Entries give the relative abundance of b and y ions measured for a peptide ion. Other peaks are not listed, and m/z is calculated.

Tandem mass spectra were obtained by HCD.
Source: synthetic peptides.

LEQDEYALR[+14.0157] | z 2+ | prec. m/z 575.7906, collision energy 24
(189.13,13)(y1)  (243.13,67)(b2)  (302.22,15)(y2)  (333.18,1)(y5(2+))  (371.19,16)(b3)
(373.26,29)(y3)  (454.73,69)(y7(2+))  (486.22,7)(b4)  (519.25,14)(y8(2+))  (536.32,34)(y4)
(615.26,5)(b5)  (665.36,22)(y5)  (778.33,2)(b6)  (780.39,59)(y6)  (849.36,2)(b7)
(908.45,100)(y7)  (962.45,2)(b8)  (1037.49,12)(y8)

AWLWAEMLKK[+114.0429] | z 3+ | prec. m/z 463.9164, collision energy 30
(258.12,100)(b2)  (261.16,11)(y1)  (371.21,11)(b3)  (389.25,21)(y2)  (502.33,16)(y3)
(510.27,7)(y7(2+))  (633.38,24)(y4)  (762.42,27)(y5)  (833.45,69)(y6)  (1019.53,12)(y7)

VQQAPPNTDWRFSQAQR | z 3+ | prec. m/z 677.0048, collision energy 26
(175.12,4)(y1)  (228.13,26)(b2)  (356.19,14)(b3)  (427.23,8)(b4)  (539.78,14)(y8(2+))
(647.82,1)(y10(2+))  (704.84,1)(y11(2+))  (753.37,12)(y12(2+))  (801.89,100)(y13(2+))  (828.40,2)(b14(2+))
(837.41,44)(y14(2+))  (901.44,61)(y15(2+))  (1078.55,3)(y8)

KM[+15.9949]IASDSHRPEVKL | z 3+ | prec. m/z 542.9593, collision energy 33
(132.10,63)(y1)  (195.11,15)(b3(2+))  (260.20,63)(y2)  (276.14,22)(b2)  (359.27,22)(y3)
(389.22,11)(b3)  (439.76,4)(y7(2+))  (460.26,7)(b4)  (483.28,48)(y8(2+))  (521.76,15)(b9(2+))
(584.31,19)(y10(2+))  (585.36,11)(y5)  (619.83,56)(y11(2+))  (634.81,100)(b11(2+))  (662.32,30)(b6)
(676.37,70)(y12(2+))  (684.34,100)(b12(2+))  (741.46,4)(y6)  (748.39,30)(b13(2+))  (749.89,41)(y13(2+))
(878.52,7)(y7)  (965.55,7)(y8)  (1080.58,7)(y9)  (1167.61,7)(y10)  (1238.65,11)(y11)

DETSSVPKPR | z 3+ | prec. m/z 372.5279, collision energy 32
(175.12,49)(y1)  (245.08,8)(b2)  (249.16,20)(y4(2+))  (272.17,28)(y2)  (298.70,4)(y5(2+))
(342.21,5)(y6(2+))  (385.73,7)(y7(2+))  (400.27,7)(y3)  (436.25,7)(y8(2+))  (497.32,100)(y4)
(596.39,7)(y5)  (683.42,14)(y6)  (770.45,4)(y7)

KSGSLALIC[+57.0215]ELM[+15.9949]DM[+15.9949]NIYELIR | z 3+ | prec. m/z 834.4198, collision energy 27
(175.12,37)(y1)  (216.13,2)(b2)  (288.20,23)(y2)  (360.19,3)(b4)  (385.74,3)(b8(2+))
(401.29,28)(y3)  (465.76,3)(b9(2+))  (473.27,12)(b5)  (530.28,10)(b10(2+))  (530.33,31)(y4)
(534.28,3)(y8(2+))  (544.31,24)(b6)  (586.82,4)(b11(2+))  (591.79,2)(y9(2+))  (657.39,50)(b7)
(660.34,2)(b12(2+))  (665.31,14)(y10(2+))  (693.39,100)(y5)  (717.85,5)(b13(2+))  (721.85,13)(y11(2+))
(770.48,66)(b8)  (791.37,2)(b14(2+))  (806.48,23)(y6)  (848.39,10)(b15(2+))  (866.39,14)(y13(2+))
(904.93,15)(b16(2+))  (920.52,33)(y7)  (922.93,6)(y14(2+))  (930.51,12)(b9)  (979.48,2)(y15(2+))
(1050.99,1)(b18(2+))  (1059.55,37)(b10)  (1067.56,12)(y8)  (1107.53,2)(b19(2+))  (1172.63,17)(b11)
(1182.58,36)(y9)  (1319.67,5)(b12)  (1329.62,24)(y10)  (1434.70,2)(b13)  (1442.70,5)(y11)
(1571.74,2)(y12)